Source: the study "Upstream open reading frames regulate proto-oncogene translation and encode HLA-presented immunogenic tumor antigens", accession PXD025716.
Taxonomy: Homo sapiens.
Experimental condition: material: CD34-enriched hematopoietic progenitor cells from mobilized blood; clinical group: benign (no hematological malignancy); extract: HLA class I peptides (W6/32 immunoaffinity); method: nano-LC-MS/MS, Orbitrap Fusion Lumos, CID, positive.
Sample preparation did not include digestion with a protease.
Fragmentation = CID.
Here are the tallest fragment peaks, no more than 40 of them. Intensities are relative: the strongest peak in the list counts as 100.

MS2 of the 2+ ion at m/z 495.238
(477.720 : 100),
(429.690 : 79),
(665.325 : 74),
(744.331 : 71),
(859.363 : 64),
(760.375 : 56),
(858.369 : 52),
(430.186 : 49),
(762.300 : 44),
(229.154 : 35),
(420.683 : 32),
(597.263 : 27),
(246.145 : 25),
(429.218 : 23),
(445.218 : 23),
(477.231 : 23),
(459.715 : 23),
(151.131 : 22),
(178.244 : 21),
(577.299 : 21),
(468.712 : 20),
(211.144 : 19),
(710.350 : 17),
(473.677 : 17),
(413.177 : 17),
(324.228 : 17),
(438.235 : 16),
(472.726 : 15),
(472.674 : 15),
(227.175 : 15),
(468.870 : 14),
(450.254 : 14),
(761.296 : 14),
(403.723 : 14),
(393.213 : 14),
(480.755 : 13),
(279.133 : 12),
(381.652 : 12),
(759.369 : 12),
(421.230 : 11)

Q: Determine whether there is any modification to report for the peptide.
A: None.

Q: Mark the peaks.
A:
246.145,y2 +NL
393.213,y3 +F
577.299,y5 +PS
413.177,b4
597.263,b6 +PS
744.331,b7 +F
858.369,b8 +N
429.690,b8^2+
420.683,b8-H2O^2+

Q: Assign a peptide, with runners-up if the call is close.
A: {"THSSPSFNL": "confident"}

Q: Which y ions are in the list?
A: y2, y3 and y5.

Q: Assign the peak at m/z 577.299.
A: That's y5 at m/z 577.299, in other words the last 5 residues (PSFNL), charge 1+.